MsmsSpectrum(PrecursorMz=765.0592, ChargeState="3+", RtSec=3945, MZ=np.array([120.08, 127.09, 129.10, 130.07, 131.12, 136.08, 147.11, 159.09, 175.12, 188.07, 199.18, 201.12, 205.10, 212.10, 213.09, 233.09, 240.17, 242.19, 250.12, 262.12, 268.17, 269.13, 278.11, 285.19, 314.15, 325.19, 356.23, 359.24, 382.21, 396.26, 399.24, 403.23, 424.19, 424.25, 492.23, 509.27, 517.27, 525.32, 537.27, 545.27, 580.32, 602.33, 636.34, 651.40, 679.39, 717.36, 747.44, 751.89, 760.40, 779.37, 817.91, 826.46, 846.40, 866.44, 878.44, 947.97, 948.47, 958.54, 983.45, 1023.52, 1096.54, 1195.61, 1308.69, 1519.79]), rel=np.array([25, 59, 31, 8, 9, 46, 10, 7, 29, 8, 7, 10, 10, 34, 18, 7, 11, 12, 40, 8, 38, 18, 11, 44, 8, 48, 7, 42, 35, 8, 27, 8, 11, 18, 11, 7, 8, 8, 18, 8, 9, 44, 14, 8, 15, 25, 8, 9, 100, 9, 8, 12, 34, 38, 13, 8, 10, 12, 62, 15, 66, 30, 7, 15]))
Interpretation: LK[+43.0058]NYPDPNLVLHEDGADALR
Posterior probability: 0.90
Molecular formula: C100H157N29O33
Calculated monoisotopic mass: 2292.1499 Da
Precursor mass error: +2.6 ppm
Explained intensity: 70%
Bond coverage: 14 of 19
Source protein: isoleucine--tRNA ligase (PTSG_12343, F2UBS1)
Peak annotations: y1 at 175.12; y3 at 359.24; y6 at 602.33; y7 at 717.36; y8 at 846.40; y9 at 983.45; y9^2+ at 492.23; y10 at 1096.54; y11 at 1195.61; y12 at 1308.69; y14 at 1519.79; y14^2+ at 760.40; y15^2+ at 817.91; y16^2+ at 866.44; y17^2+ at 947.97; b2 at 285.19; b3 at 399.24; y14-17^2+ at 751.89; b2-17 at 268.17; b3-17 at 382.21; b4-17 at 545.27; int. PN at 212.10; int. PD at 213.09; int. NY-28 at 250.12; int. NY at 278.11; int. PNL at 325.19; int. PNLV at 424.25; int. PDPNL at 537.27; int. PDPNLV at 636.34; imm Y at 136.08; y17^2+ 13C at 948.47

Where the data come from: Enzyme: trypsin.